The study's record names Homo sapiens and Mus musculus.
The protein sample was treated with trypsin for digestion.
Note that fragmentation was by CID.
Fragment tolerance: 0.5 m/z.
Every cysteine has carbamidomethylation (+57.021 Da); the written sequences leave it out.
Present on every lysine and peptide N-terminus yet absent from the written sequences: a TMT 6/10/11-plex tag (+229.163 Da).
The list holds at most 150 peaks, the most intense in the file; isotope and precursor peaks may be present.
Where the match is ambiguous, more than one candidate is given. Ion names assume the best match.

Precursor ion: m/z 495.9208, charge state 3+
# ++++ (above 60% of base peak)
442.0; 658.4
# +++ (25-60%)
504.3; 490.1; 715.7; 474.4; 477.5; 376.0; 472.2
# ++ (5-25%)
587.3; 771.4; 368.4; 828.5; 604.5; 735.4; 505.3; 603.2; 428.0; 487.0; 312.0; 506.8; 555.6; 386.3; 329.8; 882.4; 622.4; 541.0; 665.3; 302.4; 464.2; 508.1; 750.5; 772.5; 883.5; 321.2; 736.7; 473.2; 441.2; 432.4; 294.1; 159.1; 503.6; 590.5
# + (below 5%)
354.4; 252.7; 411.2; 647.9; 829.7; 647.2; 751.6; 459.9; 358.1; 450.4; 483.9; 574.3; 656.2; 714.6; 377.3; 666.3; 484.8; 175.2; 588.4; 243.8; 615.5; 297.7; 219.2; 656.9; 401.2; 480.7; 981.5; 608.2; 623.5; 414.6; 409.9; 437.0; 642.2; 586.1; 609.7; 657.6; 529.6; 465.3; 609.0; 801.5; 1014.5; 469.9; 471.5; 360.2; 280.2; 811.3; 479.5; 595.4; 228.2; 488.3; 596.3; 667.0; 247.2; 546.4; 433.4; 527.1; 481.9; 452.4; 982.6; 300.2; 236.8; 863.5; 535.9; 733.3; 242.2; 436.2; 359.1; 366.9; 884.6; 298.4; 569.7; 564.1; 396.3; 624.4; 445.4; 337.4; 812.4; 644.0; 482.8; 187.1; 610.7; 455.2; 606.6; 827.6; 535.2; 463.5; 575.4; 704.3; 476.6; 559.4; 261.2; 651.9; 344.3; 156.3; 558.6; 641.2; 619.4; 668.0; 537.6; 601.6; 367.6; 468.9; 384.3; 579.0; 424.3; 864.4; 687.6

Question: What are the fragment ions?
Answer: 175.2 [y1 +R] | 312.0 [y2 +H] | 472.2 [y3 +C] | 658.4 [y4 +W] | 329.8 [y4^2+] | 771.4 [y5 +L] | 386.3 [y5^2+] | 450.4 [y6^2+ +Q] | 506.8 [y7^2+ +L] | 474.4 [b2 +ED] | 587.3 [b3 +L] | 828.5 [b5 +QL] | 508.1 [b6^2+ +W] | 882.4 [y6-NH3] | 490.1 [precursor-H2O^3+] | 159.1 [imm(W)] | 473.2 [y3 isotope] | 588.4 [b3 isotope] | 772.5 [y5 isotope] | 883.5 [y6-NH3 isotope]

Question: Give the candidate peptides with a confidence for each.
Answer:
  EDLQLWCHR [0.99]

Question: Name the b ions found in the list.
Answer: b2, b3, b5 and b6.

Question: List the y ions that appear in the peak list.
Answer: y1, y2, y3, y4, y5, y6 and y7.

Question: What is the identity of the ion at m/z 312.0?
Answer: The peak at m/z 312.0 is y2: the last 2 residues (HR), charge 1+.

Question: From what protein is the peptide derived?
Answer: Lysocardiolipin acyltransferase 1 (Lclat1, Q3UN02, Mus musculus), residues 260 to 268.